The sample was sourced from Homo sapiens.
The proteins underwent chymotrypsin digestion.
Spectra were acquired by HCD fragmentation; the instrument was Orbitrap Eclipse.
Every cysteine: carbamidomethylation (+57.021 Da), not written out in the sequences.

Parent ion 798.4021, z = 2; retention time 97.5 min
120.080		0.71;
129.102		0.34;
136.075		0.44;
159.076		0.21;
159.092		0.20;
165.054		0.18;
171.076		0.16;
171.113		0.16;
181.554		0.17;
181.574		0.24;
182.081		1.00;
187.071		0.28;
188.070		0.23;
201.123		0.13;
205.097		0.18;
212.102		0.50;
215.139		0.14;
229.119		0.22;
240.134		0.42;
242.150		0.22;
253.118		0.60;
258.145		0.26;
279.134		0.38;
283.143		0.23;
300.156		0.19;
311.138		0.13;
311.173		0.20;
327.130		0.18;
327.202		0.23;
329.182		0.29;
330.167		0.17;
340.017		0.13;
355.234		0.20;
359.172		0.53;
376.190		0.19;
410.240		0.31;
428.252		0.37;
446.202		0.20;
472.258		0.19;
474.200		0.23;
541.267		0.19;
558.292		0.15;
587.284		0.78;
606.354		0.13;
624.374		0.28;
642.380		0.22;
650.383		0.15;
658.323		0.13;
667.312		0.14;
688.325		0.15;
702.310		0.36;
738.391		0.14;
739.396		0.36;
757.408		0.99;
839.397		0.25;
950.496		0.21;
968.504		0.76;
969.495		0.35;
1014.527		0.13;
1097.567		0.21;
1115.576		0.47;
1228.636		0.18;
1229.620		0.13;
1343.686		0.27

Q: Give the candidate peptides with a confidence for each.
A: EKAVTLDPNFLDAY
Match probability: 0.99

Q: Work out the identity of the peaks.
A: 120.080 = immonium F, 136.075 = immonium Y, 159.076 = internal DA-CO, 171.113 = internal AV, 182.081 = y1, 187.071 = internal DA, 201.123 = internal VT, 212.102 = internal PN, 215.139 = internal TL, 229.119 = internal LD, 240.134 = b2-H2O, 253.118 = y2, 258.145 = b2, 300.156 = internal LDA, 311.173 = b3-H2O, 327.130 = internal DPN, 329.182 = b3, 330.167 = internal TLD, 359.172 = internal PNF, 376.190 = internal FLD, 410.240 = b4-H2O, 428.252 = b4, 472.258 = internal PNFL, 474.200 = internal DPNF, 558.292 = b10²⁺, 587.284 = internal PNFLD, 624.374 = b6-H2O, 642.380 = b6, 658.323 = internal PNFLDA, 739.396 = b7-H2O, 757.408 = b7, 839.397 = y7, 950.496 = b9-H2O, 968.504 = b9, 1097.567 = b10-H2O, 1115.576 = b10, 1343.686 = b12

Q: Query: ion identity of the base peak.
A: m/z 182.081 represents y1, namely the last residue (Y), charge 1+.

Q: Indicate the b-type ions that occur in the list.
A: b2, b3, b4, b6, b7, b9, b10 and b12.